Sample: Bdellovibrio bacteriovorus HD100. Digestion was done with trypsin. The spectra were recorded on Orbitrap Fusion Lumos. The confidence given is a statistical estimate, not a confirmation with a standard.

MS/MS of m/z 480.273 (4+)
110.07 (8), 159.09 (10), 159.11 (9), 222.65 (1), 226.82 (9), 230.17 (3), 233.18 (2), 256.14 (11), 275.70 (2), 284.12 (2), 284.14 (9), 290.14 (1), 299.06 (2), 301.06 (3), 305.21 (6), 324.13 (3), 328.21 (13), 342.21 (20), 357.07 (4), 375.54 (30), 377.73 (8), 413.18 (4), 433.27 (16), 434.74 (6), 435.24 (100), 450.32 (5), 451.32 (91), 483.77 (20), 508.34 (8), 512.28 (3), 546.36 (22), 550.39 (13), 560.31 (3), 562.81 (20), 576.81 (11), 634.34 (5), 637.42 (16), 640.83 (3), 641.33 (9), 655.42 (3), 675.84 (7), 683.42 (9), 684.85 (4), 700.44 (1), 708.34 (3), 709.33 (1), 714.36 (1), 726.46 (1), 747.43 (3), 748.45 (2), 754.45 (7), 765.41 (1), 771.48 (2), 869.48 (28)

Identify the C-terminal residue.
Lysine, symbol K.

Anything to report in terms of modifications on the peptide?
Yes, it bears a TMTpro tag on the N-terminus and a TMTpro tag on K11.

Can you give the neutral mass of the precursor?
First m/z − 1.00728, then × 4: 1917.063 Da.

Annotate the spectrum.
y1+ +K[+304.2071] 451.32 | y2+ +V 550.39 | y2++ 275.70 | y3+ +S 637.42 | b1+ +[+304.2071]-Q 433.27 | b2+ +L 546.36 | b3+ +H 683.42 | b3++ 342.21 | b4+ +A 754.45 | b4++ 377.73 | b5+ +D 869.48 | b5++ 435.24 | b6++ +P 483.77 | b7++ +W 576.81 | b8++ +E 641.33 | b9++ +S 684.85 | y4-H2O+ 748.45 | b9-H2O++ 675.84 | a3+ 655.42 | a4+ 726.46 | internal-PW-CO 256.14 | internal-ADP 284.12 | internal-PW 284.14 | internal-HAD 324.13 | internal-PWE 413.18 | imm. H 110.07 | imm. W 159.09 | whole tag 305.21

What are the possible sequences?
- [+304.2071]-QLHADPWESVK[+304.2071] [99%]

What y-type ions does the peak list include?
y1, y2 and y3.